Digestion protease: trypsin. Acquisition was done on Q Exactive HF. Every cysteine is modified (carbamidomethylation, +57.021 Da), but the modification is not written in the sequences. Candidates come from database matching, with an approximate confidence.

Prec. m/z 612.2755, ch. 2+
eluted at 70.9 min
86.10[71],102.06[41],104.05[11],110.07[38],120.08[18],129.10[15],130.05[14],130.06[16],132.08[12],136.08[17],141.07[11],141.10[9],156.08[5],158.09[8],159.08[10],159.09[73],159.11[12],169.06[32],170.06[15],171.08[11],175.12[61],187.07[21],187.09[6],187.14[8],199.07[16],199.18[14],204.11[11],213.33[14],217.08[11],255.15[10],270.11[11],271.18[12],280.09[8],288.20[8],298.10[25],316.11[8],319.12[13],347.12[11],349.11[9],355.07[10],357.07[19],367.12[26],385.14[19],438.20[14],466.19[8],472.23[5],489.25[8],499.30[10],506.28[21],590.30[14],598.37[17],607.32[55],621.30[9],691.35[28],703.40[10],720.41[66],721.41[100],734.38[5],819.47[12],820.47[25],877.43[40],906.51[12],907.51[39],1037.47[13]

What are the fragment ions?
- 175.12: y1 +R
- 489.25: y3 +WQ
- 590.30: y4 +T
- 691.35: y5 +T
- 877.43: y6 +W
- 1037.47: y7 +C
- 347.12: b2 +WC
- 158.09: y1-NH3
- 472.23: y3-NH3
- 319.12: a2
- 159.09: W immonium

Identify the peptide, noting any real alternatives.
1. WCWTTWQR (99%)
Likely interfering peptide: SVRYDLMGTTLVINPR, 3+, precursor 612.33. Ions: y4 499.30, b4 506.28, b5 621.30, b6 734.38